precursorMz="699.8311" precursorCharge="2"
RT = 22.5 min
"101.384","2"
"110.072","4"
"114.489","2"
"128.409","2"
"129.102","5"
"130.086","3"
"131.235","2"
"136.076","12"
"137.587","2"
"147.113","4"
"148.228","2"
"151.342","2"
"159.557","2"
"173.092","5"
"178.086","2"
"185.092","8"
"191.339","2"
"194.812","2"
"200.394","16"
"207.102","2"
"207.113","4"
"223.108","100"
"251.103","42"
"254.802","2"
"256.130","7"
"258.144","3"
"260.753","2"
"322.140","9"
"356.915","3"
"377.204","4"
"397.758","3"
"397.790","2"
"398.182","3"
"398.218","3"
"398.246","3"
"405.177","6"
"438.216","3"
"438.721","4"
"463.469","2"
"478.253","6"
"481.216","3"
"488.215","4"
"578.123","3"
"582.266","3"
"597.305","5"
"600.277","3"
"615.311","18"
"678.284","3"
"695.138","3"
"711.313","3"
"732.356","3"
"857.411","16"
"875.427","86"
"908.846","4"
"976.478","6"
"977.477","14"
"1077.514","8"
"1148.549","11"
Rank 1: SYATTPYHTTEK
Conf.: 99%
Modifications: none
Molecular formula: C62H91N15O22
Monoisotopic mass: 1397.6463 Da
Share of listed intensity explained: 74%
Bonds covered: 8 of 11
Protein match: Oxaloacetate decarboxylase alpha chain (oadA, A0A0B7GW12)
Observed mass: 1397.648 Da
Peak identities:
imm. H: 110.072
y1-H2O: 129.102
y1-NH3: 130.086
imm. Y: 136.076
y1: 147.113
int. AT: 173.092
a2: 223.108
b2: 251.103
y2-H2O: 258.144
b3: 322.140
y3: 377.204
int. PYH: 398.182
b4-H2O: 405.177
y7++: 438.216
y4: 478.253
y5-H2O: 597.305
int. PYHTT: 600.277
y5: 615.311
y7-H2O: 857.411
y7: 875.427
y8: 976.478
y9: 1077.514
y10: 1148.549

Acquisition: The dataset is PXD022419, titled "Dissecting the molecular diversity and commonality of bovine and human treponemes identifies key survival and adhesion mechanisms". Sample conditions: organism: Treponema phagedenis; material: cell pellet. The peptides result from digestion with trypsin. Mass spectrometer: Q Exactive.